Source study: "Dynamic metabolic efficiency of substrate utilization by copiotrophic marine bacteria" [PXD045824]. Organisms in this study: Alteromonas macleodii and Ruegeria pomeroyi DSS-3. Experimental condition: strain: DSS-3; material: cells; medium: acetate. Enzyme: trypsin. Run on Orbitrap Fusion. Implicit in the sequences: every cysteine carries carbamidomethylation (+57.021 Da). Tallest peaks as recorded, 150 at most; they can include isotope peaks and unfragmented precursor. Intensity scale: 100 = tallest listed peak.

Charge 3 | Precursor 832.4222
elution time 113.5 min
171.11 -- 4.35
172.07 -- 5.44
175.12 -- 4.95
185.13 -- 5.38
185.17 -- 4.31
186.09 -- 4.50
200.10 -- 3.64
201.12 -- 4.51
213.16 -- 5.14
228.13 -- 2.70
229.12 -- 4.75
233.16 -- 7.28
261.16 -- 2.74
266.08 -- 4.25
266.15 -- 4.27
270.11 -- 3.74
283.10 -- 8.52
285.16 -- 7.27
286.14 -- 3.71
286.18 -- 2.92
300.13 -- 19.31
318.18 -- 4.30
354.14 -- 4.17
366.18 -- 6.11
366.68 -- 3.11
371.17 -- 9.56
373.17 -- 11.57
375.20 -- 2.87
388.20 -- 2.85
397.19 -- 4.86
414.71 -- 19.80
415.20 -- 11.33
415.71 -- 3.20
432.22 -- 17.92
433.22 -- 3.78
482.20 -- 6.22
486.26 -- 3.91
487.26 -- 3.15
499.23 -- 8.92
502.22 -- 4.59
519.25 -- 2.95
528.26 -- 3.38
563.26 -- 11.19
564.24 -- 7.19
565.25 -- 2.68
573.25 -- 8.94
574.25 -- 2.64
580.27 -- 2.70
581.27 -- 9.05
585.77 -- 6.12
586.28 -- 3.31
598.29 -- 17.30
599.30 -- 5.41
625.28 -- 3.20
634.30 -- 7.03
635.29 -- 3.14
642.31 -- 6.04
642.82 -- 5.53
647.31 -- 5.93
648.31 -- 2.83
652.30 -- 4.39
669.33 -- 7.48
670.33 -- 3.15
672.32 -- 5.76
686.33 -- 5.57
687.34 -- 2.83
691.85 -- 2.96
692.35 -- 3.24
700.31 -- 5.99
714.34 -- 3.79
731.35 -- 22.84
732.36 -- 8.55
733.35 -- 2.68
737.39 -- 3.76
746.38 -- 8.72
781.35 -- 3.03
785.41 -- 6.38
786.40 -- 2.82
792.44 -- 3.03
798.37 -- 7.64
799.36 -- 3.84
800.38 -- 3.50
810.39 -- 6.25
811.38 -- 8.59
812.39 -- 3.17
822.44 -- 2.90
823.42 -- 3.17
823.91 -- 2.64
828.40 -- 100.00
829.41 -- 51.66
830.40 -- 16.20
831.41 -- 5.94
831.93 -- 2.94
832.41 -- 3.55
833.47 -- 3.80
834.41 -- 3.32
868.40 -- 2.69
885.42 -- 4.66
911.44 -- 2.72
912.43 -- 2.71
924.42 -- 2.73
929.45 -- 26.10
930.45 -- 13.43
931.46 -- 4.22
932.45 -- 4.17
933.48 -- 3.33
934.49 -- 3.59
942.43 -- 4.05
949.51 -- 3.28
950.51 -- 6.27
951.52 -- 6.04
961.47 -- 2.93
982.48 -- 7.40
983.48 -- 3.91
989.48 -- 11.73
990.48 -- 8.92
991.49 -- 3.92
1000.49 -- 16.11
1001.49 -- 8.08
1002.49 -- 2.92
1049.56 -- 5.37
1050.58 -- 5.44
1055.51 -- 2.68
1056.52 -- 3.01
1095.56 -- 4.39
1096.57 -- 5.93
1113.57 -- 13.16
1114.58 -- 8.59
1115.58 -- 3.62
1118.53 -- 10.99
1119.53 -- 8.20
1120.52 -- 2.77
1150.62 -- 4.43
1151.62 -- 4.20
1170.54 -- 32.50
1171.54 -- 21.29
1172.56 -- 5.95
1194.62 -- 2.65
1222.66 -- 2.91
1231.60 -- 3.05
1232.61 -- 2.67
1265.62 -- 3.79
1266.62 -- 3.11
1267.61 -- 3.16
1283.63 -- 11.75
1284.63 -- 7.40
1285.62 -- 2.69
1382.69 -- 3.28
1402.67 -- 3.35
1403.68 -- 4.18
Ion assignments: int VA at 171.11; b2 at 172.07; int LA at 185.13; int LV-CO at 185.17; int GQ at 186.09; int QA at 200.10; int LD-CO at 201.12; int LV at 213.16; int QV at 228.13; int LD at 229.12; int PPA at 266.15; b3-NH3 at 283.10; int GLD at 286.14; int LAT at 286.18; b3 at 300.13; y3 at 318.18; b4-NH3 at 354.14; y8^2 at 366.18; y8^2+i at 366.68; b4 at 371.17; int SGLD at 373.17; y4 at 375.20; y9^2 at 414.71; y9^2+i at 415.20; y9^2+2i at 415.71; y5 at 432.22; y5+i at 433.22; b5-NH3 at 482.20; b5 at 499.23; y6 at 563.26; b6-NH3 at 581.27; b6 at 598.29; b6+i at 599.30; y7 at 634.30; y7+i at 635.29; b7-NH3 at 652.30; b7 at 669.33; b7+i at 670.33; y8 at 731.35; y8+i at 732.36; b8-NH3 at 781.35; b8 at 798.37; y9-NH3 at 811.38; y9-NH3+i at 812.39; y9 at 828.40; y9+i at 829.41; y9+2i at 830.40; y9+3i at 831.41; y10-H2O at 911.44; b10-H2O at 924.42; y10 at 929.45; y10+i at 930.45; y10+2i at 931.46; b10 at 942.43; y11-H2O at 982.48; y11-H2O+i at 983.48; y11 at 1000.49; y11+i at 1001.49; y11+2i at 1002.49; b11 at 1055.51; y12-H2O at 1095.56; y12-H2O+i at 1096.57; y12 at 1113.57; y12+i at 1114.58; y12+2i at 1115.58; b12 at 1170.54; b12+i at 1171.54; b12+2i at 1172.56; b13-H2O at 1265.62; b13-H2O+i at 1266.62; b13 at 1283.63; b13+i at 1284.63; b13+2i at 1285.62; b14 at 1382.69
Proposed sequence: NGQAQVAESGLDLVLATPPAMGGNGK
Posterior probability: 99%
Runners-up: none close
Calculated monoisotopic mass: 2494.2486 Da
Explained intensity: 68%
Bonds covered: 21 of 25
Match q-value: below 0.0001
Protein match: Organic hydroperoxide resistance protein (ohr, Q5LX35)
Protein's organism: Ruegeria pomeroyi
Order taken from the database: N1-G2, S9-G10, N24-K26
Apparently also in the isolation window: LFGNLEGWVQSGEAR (2+, m/z 831.91): y1 at 175.12; b2 at 261.16; y6 at 647.31; y7 at 746.38; y8 at 932.45; y9 at 989.48; y10 at 1118.53; y13 at 1402.67